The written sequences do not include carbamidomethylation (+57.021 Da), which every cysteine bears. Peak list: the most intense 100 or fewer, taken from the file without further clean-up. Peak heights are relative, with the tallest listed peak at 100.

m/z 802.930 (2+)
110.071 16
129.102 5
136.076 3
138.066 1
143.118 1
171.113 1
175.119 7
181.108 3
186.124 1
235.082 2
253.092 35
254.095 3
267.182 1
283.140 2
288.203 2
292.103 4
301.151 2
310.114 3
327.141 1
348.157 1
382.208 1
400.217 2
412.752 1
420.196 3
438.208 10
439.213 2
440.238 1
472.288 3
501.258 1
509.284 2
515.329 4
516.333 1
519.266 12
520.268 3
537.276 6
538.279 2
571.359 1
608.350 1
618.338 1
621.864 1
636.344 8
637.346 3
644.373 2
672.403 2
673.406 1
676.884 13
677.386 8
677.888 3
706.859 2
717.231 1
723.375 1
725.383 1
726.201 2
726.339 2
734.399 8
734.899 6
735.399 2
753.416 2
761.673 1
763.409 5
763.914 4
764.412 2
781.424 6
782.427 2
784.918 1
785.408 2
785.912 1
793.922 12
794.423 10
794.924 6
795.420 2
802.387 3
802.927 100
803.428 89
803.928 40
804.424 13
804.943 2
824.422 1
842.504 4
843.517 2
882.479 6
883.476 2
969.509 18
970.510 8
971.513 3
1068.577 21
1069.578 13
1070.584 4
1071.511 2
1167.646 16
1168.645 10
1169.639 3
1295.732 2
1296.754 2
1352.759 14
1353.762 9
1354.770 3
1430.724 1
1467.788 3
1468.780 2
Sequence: HDGKVVSTHEQVLR
How sure: 0.99
Mods: none
Theoretical neutral mass: 1603.8431 Da
Matched intensity: 89%
Cleavages seen: 12 of 13
Taxon: Homo sapiens
Residues whose order the peaks leave open: Q11-V12
Peak annotations: 802.93 precursor 2+, 803.43 precursor 2+ 13C, 803.93 precursor 2+ 13C2, 253.09 b2, 1068.58 y9, 969.51 y8, 110.07 immonium H, 1167.65 y10, 1352.76 y12, 1069.58 y9 13C, 676.88 y12 2+, 804.42 precursor 2+ 13C3, 793.92 precursor-H2O 2+, 519.27 b5-H2O, 1168.65 y10 13C, 794.42 precursor-H2O 2+ 13C, 438.21 b4, 1353.76 y12 13C, 970.51 y8 13C, 636.34 b6, 734.40 y13 2+, 677.39 y12 2+ 13C, 175.12 y1, 734.90 y13 2+ 13C, 537.28 b5, 794.92 precursor-H2O 2+ 13C2, 882.48 y7, 781.42 y6, 1070.58 y9 13C2, 515.33 y4, 292.10 b3-H2O, 310.11 b3, 1467.79 y13, 254.10 b2 13C, 520.27 b5-H2O 13C, 677.89 y12 2+ 13C2, 1354.77 y12 13C2, 420.20 b4-H2O, 971.51 y8 13C2, 1169.64 y10 13C2, 637.35 b6 13C, 439.21 b4 13C, 235.08 b2-H2O, 735.40 y13 2+ 13C2, 795.42 precursor-H2O 2+ 13C3, 883.48 y7 13C, 301.15 int. DGK, 400.22 int. DGKV, 1295.73 y11, 288.20 y2, 644.37 y5, 782.43 y6 13C, 1468.78 y13 13C, 538.28 b5 13C, 509.28 a5, 706.86 b13-H2O 2+, 618.34 b6-H2O, 824.42 b8, 516.33 y4 13C, 723.38 b7, 608.35 a6, 1430.72 b13, 186.12 int. GK

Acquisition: In terms of species, the sample is from Homo sapiens. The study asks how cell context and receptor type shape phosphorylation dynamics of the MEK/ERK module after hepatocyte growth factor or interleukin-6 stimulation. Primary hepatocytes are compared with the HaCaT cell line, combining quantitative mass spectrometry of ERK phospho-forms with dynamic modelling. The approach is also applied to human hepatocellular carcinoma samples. The peptide ions were fragmented by HCD.